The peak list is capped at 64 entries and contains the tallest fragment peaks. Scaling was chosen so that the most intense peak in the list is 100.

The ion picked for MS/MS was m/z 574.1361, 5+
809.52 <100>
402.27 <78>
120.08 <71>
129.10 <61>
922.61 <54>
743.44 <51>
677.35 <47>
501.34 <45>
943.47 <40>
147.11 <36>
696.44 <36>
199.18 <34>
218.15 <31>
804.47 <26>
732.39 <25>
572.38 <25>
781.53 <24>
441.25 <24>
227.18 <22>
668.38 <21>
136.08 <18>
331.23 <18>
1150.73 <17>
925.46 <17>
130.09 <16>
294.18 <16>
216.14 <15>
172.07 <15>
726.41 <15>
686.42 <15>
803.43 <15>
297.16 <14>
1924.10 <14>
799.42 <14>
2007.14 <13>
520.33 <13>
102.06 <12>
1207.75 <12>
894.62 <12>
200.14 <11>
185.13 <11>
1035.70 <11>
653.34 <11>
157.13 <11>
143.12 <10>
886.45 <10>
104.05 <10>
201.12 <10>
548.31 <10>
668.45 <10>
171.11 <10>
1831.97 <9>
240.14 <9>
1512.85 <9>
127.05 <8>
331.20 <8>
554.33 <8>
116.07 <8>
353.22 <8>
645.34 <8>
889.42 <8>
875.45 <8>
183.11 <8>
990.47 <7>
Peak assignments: y1 (147.11); y2 (218.15); y3 (331.23); y4 (402.27); y5 (501.34); y6 (572.38); y7 (686.42); y8 (743.44); y15 (1512.85); y18 (1831.97); b2 (216.14); b7 (696.44); b8 (809.52); b9 (922.61); b10 (1035.70); b11 (1150.73); b12 (1207.75); b18 (1924.10); y1-H2O (129.10); y1-NH3 (130.09); y2-H2O (200.14); y2-NH3 (201.12); y8-NH3 (726.41); b19-H2O (2007.14); a7 (668.45); a8 (781.53); a9 (894.62); int. GL-CO (143.12); int. AL-CO (157.13); int. GL (171.11); int. GN (172.07); int. AL (185.13); int. LI-CO (199.18); int. LI (227.18); int. PAA (240.14); int. PAAL (353.22); imm E (102.06); imm F (120.08)
Leading candidate: SKKPAALIILDGFGLRNETVGNAVALAK (very strong, 99%)
Chemical formula: C129H220N36O37 | Calculated mass: 2865.6440 Da | Matched intensity: 71% | Organism: Bacillus subtilis | Measured neutral mass: 2865.644 Da

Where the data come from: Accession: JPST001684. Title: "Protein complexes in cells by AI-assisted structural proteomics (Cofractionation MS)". Source species: Bacillus subtilis subsp. subtilis str. 168. Recorded for this sample: strain: 168. enzyme=trypsin. For these measurements the instrument was Q Exactive.